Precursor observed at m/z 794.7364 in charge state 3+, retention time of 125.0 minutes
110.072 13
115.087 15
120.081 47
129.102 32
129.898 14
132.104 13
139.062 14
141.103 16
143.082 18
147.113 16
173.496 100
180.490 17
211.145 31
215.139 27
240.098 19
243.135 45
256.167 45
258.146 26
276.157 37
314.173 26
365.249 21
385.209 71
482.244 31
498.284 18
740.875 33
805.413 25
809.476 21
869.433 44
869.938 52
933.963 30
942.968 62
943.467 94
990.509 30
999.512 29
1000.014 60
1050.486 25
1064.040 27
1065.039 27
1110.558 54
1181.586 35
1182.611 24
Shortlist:
#1 AALELFEQEGLAPYLSRW(+31.99)EK [0.80]
Fragment ions:
m/z 943.467: y15^2 iso1
m/z 385.209: b4
m/z 942.968: y15^2
m/z 1000.014: y16^2 iso1
m/z 1110.558: y8
m/z 869.938: y14^2 iso1
m/z 120.081: immonium F
m/z 243.135: int LE
m/z 256.167: b3
m/z 869.433: y14^2
m/z 276.157: y2
m/z 1181.586: y9
m/z 740.875: y12^2
m/z 129.102: y1-18
m/z 933.963: y15-18^2
m/z 990.509: y16-18^2
m/z 999.512: y16^2
m/z 215.139: int LE-28
m/z 1064.040: y17^2
m/z 258.146: y2-18
m/z 314.173: int ALE
m/z 498.284: b5
m/z 143.082: b2
m/z 147.113: y1
m/z 115.087: a2

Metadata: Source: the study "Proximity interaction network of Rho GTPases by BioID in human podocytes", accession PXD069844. The material is from Homo sapiens. The sample: material: immortalized podocytes, streptavidin pulldown; treatment: BioID bait Cdc42; genotype: wild type. Digestion protease: trypsin. Recorded on Orbitrap Fusion.